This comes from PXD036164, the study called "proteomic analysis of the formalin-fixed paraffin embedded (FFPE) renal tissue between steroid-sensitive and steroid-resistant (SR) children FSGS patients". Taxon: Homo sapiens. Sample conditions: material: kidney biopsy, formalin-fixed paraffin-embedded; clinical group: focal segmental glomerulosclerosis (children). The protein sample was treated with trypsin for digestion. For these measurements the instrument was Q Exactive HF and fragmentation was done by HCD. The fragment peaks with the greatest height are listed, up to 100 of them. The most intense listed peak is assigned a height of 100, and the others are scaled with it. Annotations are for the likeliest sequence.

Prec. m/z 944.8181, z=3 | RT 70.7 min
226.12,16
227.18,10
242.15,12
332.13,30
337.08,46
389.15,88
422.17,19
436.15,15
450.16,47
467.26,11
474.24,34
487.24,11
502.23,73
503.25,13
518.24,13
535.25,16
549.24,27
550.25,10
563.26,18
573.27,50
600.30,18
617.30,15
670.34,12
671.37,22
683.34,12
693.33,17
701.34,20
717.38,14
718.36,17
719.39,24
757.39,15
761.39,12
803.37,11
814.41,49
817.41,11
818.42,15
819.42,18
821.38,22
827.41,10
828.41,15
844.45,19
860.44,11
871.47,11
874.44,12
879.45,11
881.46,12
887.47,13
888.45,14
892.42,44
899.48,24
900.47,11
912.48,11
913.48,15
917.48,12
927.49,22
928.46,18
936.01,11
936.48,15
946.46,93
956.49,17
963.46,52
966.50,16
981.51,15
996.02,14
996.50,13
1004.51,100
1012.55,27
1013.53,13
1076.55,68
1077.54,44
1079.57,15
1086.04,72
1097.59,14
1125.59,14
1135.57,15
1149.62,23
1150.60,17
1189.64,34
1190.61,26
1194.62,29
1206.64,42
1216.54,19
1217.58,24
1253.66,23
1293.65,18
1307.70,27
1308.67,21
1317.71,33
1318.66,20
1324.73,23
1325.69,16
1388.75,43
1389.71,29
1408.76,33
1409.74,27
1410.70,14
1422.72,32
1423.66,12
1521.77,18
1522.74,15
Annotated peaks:
- 981.51: y7
- 1149.62: y9
- 1206.64: y10
- 1307.70: y11
- 1408.76: y12
- 818.42: y14++
- 927.49: y16++
- 1004.51: y18++
- 1086.04: y19++
- 1135.57: y20++
- 337.08: b3
- 450.16: b4
- 563.26: b5
- 996.02: y18-NH3++
- 1077.54: y19-NH3++
- 422.17: a4
- 535.25: a5
- 226.12: int PGA
Proposed peptides:
- GC[Trioxidation]QLLVYPGAFNLTTGPAHWELLQR - 85%
Molecular formula: C128H194N34O37S
Calculated mass: 2831.4065 Da
Mass error: +9.2 ppm
Share of listed intensity explained: 24%
Backbone bonds with an ion: 12 of 24
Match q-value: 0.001
From protein: Omega-amidase NIT2 (NIT2, Q9NQR4)
Organism: Homo sapiens
Stretches of unproven order: G1-Q3, P8-G9, A10-F11, N12-L13, P17-A18, H19-R25